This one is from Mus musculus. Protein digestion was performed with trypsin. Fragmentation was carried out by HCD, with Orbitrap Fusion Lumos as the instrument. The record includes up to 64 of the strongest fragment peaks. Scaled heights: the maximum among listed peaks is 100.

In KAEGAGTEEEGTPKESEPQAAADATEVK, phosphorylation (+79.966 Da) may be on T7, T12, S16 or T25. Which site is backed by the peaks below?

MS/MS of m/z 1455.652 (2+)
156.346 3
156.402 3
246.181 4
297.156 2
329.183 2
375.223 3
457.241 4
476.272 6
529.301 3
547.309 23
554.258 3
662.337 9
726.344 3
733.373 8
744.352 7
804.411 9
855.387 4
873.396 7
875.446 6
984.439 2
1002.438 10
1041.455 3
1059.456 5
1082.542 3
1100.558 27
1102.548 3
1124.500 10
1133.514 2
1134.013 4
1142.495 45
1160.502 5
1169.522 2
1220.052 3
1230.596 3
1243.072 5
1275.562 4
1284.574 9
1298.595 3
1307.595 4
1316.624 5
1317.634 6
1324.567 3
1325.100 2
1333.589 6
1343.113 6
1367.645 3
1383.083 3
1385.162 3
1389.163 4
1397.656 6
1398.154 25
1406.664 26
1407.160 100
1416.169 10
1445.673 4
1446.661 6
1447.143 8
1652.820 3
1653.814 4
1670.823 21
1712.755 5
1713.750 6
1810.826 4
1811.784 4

Assigned site T12: KAEGAGTEEEGT(+79.97)PKESEPQAAADATEVK. Fits T12, not S16: y13 at 1316.624, y14 at 1445.673 and y16 at 1670.823. Judged by b8 at 744.352, b9 at 873.396 and b10 at 1002.438, the fit is to T12 and not to T7. The fragment evidence, y5 at 547.309, y11 at 1100.558 and y16 at 1670.823, agrees with T12 but not with T25.

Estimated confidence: 99%
Assigned peaks:
y2 246.181
internal PQA 297.156
b3 329.183
y3 375.223
b5 457.241
y4 476.272
y5-H2O 529.301
y5 547.309
internal PQAAAD 554.258
y6 662.337
b8-H2O 726.344
y7 733.373
b8 744.352
y8 804.411
b9-H2O 855.387
b9 873.396
y9 875.446
b10 1002.438
b11-H2O 1041.455
b11 1059.456
y11-H2O 1082.542
y11 1100.558
b23-H3PO4^2+ 1133.514
b23-H3PO4^2+ 13C 1134.013
b12-H3PO4 1142.495
y13 1316.624
y13 13C 1317.634
b14-H3PO4 1367.645
y27-NH3^2+ 1383.083
precursor-H3PO4^2+ 1406.664
y14 1445.673
precursor-NH3^2+ 1447.143
y16-H2O 1652.820
y16-H2O 13C 1653.814
y16 1670.823
b17-H3PO4 1712.755
b17-H3PO4 13C 1713.750